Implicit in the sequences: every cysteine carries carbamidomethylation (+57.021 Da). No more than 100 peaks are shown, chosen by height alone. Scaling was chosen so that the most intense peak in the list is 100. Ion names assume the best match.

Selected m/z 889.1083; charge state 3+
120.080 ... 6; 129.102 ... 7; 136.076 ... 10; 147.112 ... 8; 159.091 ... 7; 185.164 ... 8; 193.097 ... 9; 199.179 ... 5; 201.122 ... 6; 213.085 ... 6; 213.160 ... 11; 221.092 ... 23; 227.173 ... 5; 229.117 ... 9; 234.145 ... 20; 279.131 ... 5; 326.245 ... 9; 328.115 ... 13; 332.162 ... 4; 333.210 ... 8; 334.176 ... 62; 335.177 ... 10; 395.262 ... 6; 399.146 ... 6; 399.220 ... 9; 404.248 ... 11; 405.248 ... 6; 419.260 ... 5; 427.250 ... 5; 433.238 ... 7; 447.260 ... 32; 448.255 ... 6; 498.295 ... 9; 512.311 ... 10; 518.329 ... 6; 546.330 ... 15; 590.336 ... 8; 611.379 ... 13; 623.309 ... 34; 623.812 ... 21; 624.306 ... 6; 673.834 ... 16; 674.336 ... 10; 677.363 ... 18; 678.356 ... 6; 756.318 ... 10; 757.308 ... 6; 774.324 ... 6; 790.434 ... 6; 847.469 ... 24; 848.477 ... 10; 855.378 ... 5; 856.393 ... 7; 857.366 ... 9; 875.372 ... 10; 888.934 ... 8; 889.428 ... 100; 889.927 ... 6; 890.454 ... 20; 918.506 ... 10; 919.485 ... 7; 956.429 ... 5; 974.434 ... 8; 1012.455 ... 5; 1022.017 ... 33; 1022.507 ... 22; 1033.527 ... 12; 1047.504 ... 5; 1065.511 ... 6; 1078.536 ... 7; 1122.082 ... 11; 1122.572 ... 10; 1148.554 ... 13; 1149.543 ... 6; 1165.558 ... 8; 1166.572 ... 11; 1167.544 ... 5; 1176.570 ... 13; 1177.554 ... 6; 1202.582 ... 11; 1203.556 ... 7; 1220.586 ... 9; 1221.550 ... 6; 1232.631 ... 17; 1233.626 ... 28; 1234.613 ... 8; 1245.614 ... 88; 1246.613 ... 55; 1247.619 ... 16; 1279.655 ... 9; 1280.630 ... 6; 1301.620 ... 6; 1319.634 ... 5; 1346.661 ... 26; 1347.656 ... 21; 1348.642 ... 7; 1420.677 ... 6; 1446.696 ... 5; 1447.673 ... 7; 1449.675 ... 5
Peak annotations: 129.10 y1-H2O, 136.08 immonium Y, 147.11 y1, 159.09 immonium W, 185.16 int IV-CO, 193.10 a2, 199.18 int II-CO, 201.12 int TV, 213.09 int PD, 213.16 int IV, 221.09 b2, 227.17 int II, 234.15 y2, 326.25 int IIV, 328.12 int PDD, 333.21 y3, 334.18 b3, 335.18 b3 isotope, 404.25 y4, 405.25 y4 isotope, 447.26 b4, 546.33 b5, 590.34 y5, 623.31 y12++, 623.81 y12++ isotope, 673.83 y13++, 674.34 y13++ isotope, 677.36 y6, 790.43 y7, 847.47 y8, 848.48 y8 isotope, 918.51 y9, 1033.53 y10, 1148.55 y11, 1166.57 y23++, 1202.58 b12-H2O, 1203.56 b12-NH3, 1220.59 b12, 1245.61 y12, 1246.61 y12 isotope, 1247.62 y12 2nd isotope, 1301.62 b13-H2O, 1319.63 b13, 1346.66 y13, 1347.66 y13 isotope, 1420.68 b14
Match: GYIIVGQDTDGTVTPDDAGLSWAVSK
Conf.: 0.99
Monoisotopic mass: 2664.2919 Da
Precursor error: +4.2 ppm
Intensity explained: 57%

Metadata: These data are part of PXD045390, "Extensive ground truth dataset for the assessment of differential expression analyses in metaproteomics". Protein digestion was performed with trypsin. Fragmentation: HCD; instrument: Orbitrap Exploris 480.